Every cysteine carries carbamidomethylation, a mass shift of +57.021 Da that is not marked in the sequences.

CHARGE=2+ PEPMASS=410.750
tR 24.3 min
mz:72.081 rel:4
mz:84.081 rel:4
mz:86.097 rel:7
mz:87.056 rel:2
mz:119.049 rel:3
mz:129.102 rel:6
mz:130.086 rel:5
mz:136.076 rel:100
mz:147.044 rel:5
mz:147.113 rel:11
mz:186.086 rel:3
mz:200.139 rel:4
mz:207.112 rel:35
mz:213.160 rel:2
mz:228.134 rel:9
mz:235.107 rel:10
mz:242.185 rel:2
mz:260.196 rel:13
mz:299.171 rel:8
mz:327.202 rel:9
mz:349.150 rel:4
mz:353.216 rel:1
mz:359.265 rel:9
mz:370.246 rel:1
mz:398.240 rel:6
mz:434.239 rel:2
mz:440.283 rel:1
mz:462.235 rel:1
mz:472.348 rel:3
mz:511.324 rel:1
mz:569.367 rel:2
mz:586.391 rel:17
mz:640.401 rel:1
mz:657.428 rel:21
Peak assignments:
- 72.081: imm(V)
- 84.081: imm(K-17)
- 86.097: imm(L/I)
- 87.056: imm(N)
- 129.102: y1-18
- 130.086: y1-17
- 136.076: imm(Y)
- 147.113: y1
- 186.086: int(AN)
- 200.139: int(NI-28)
- 207.112: a2
- 213.160: int(IV)
- 228.134: int(NI)
- 235.107: b2
- 242.185: y2-18
- 260.196: y2
- 299.171: int(ANI)
- 327.202: int(NIV)
- 349.150: b3
- 359.265: y3
- 398.240: int(ANIV)
- 434.239: a4
- 440.283: int(NIVL)
- 462.235: b4
- 472.348: y4
- 569.367: y5-17
- 586.391: y5
- 640.401: y6-17
- 657.428: y6
Sequence: YANIVLK
Assignment confidence: very strong, 99%
Modifications: none
Calculated mass: 819.4854 Da
Measured neutral mass: 819.485 Da

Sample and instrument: This one is from Nezara viridula. Salivary gland proteomes of two phytophagous stink bugs, the invasive brown marmorated stink bug and the native southern green stink bug, were characterised by LC-MS/MS to compare salivary protein functions relevant to plant-insect interactions. This part of the dataset holds the southern green stink bug sample. The sample: material: salivary glands; sex and stage: mature female; extract: soluble protein extract, trypsin digest. Peptides were produced with trypsin as the protease. MS used: Q Exactive Plus.